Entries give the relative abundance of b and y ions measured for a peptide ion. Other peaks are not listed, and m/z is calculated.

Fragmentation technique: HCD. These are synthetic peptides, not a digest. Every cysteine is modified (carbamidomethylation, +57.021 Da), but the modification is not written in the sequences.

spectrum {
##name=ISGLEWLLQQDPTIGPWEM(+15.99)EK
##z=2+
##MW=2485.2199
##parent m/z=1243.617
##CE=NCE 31
mass,RelativeIntensity,Ion
1800.884,0.040,y15
1687.800,0.150,y14
1574.716,0.110,y13
1446.657,0.100,y12
1318.598,0.230,y11
1283.663,0.060,b11
1203.571,0.860,y10
1168.636,0.060,b10
1106.519,0.060,y9
1040.578,0.070,b9
1005.471,0.150,y8
912.519,0.180,b8
892.387,1.000,y7
835.365,0.290,y6
799.435,0.480,b7
738.313,0.040,y5
686.351,0.550,b6
552.233,0.120,y4
500.271,0.140,b5
423.191,0.110,y3
371.229,0.050,b4
276.155,0.040,y2
258.145,0.140,b3
147.113,0.030,y1
}

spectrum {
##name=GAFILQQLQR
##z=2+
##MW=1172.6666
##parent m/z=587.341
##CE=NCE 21
mass,RelativeIntensity,Ion
1045.615,0.030,y8
999.562,0.110,b9
898.547,0.260,y7
871.504,0.180,b8
785.463,1.000,y6
758.420,0.100,b7
672.379,0.870,y5
630.361,0.130,b6
558.830,0.010,y9++
544.320,0.340,y4
523.311,0.430,y8++
502.302,0.380,b5
449.777,0.180,y7++
416.262,0.190,y3
393.235,0.050,y6++
389.218,0.570,b4
336.693,0.020,y5++
303.178,0.310,y2
276.134,0.620,b3
175.119,0.250,y1
129.066,0.020,b2
}

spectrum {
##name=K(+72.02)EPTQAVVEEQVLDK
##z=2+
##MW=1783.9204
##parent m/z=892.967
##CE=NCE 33
mass,RelativeIntensity,Ion
1257.668,0.174,y11
1129.610,0.360,y10
1058.573,0.399,y9
959.504,0.981,y8
860.436,0.452,y7
731.393,0.242,y6
602.351,0.191,y5
474.292,0.180,y4
427.219,0.230,b3
375.224,0.423,y3
330.166,1.000,b2
262.140,0.530,y2
147.113,0.510,y1
}

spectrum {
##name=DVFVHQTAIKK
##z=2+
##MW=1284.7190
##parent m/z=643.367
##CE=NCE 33
mass,RelativeIntensity,Ion
1071.631,0.297,y9
1011.526,0.270,b9
924.562,0.297,y8
898.442,0.406,b8
827.405,0.135,b7
825.494,1.000,y7
726.357,0.270,b6
688.435,0.378,y6
598.298,0.243,b5
585.853,0.135,y10++
560.377,0.216,y5
536.319,0.514,y9++
462.785,0.162,y8++
461.239,0.108,b4
459.329,0.108,y4
413.251,0.514,y7++
362.171,0.676,b3
275.208,0.541,y2
215.103,0.757,b2
147.113,0.648,y1
}

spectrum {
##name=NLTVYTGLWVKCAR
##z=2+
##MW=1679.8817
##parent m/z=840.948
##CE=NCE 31
mass,RelativeIntensity,Ion
1453.762,0.312,y12
1352.714,0.375,y11
1253.646,1.000,y10
1090.583,0.688,y9
989.535,0.625,y8
932.513,0.125,y7
819.429,0.562,y6
783.927,0.062,y13++
727.385,0.375,y12++
676.861,0.062,y11++
633.350,0.250,y5
627.327,0.188,y10++
545.795,0.125,y9++
534.282,0.250,y4
406.187,0.188,y3
329.182,0.312,b3
228.134,0.688,b2
175.119,0.250,y1
}

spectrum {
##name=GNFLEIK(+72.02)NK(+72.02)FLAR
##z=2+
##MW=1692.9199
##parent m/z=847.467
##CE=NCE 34
mass,RelativeIntensity,Ion
1375.794,0.261,y10
1262.710,0.963,y9
1133.668,0.766,y8
1020.584,1.000,y7
820.468,0.634,y6
706.425,0.155,y5
674.351,0.025,b6
561.267,0.061,b5
506.309,0.263,y4
432.224,0.041,b4
359.240,0.216,y3
319.140,0.624,b3
246.156,0.312,y2
175.119,0.486,y1
172.072,0.626,b2
}

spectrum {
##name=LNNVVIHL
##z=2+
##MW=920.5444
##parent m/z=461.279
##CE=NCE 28
mass,RelativeIntensity,Ion
808.468,0.247,y7
694.425,0.341,y6
580.382,0.118,y5
540.314,0.035,b5
481.313,0.271,y4
382.245,0.200,y3
342.177,0.094,b3
269.161,0.447,y2
228.134,0.259,b2
132.102,1.000,y1
}

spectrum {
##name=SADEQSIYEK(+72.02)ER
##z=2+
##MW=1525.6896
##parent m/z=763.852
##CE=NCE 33
mass,RelativeIntensity,Ion
1368.628,0.106,y10
1253.601,0.099,y9
1124.558,0.312,y8
996.500,1.000,y7
909.468,0.390,y6
796.384,0.918,y5
684.818,0.060,y10++
633.320,0.230,y4
618.237,0.051,b6
531.205,0.034,b5
504.278,0.267,y3
403.146,0.100,b4
304.162,0.108,y2
274.103,0.342,b3
175.119,0.328,y1
159.076,0.201,b2
}

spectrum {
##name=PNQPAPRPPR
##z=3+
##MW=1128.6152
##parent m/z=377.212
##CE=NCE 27
mass,RelativeIntensity,Ion
790.468,0.040,y7
622.378,0.020,y5
516.789,1.000,y9++
459.767,0.300,y8++
395.738,0.630,y7++
369.224,0.040,y3
347.211,0.050,y6++
340.162,0.060,b3
311.693,0.040,y5++
212.103,0.150,b2
175.119,0.040,y1
}